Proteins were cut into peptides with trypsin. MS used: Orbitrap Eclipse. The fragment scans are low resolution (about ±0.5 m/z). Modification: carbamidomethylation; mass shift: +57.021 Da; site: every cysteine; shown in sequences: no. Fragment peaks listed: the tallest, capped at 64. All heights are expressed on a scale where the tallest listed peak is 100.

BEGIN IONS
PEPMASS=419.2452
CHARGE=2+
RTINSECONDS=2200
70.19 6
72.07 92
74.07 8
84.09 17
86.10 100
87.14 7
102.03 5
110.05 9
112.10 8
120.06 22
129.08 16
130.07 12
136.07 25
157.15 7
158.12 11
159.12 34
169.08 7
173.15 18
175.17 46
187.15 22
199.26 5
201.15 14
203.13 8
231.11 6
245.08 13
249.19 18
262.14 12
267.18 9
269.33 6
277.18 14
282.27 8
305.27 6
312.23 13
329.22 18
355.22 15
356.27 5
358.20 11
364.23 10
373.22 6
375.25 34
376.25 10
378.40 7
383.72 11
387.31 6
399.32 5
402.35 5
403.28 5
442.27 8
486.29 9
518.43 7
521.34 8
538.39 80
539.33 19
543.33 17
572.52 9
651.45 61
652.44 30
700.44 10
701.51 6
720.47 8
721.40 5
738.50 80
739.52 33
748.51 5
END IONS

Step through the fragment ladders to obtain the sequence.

The precursor m/z of 419.2452 at charge 2+ translates to a neutral mass of 836.476 Da.

y series, read from the C-terminus, beginning at water plus a proton (19.018):
y1 175.17: +156.15 = R
y2 262.14: +86.97 = S
y3 375.25: +113.11 = L/I
y4 538.39: +163.14 = Y
y5 651.45: +113.06 = L/I
y6 738.50: +87.05 = S
Mass difference, last y ion to MH+: 98.98 = V

Peptide match VSLYLSR; calc. mass 836.476 Da. The steps do not tell L from I, so the letters chosen there are not shown by the ladders.

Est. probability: 0.99
Fragment ions:
  86.10 immonium L/I
  136.07 immonium Y
  157.15 y1-H2O
  158.12 y1-NH3
  159.12 a2
  169.08 b2-H2O
  175.17 y1
  187.15 b2
  262.14 y2
  282.27 b3-H2O
  375.25 y3
  376.25 y3 isotope
  521.34 y4-NH3
  538.39 y4
  539.33 y4 isotope
  651.45 y5
  652.44 y5 isotope
  720.47 y6-H2O
  738.50 y6
  739.52 y6 isotope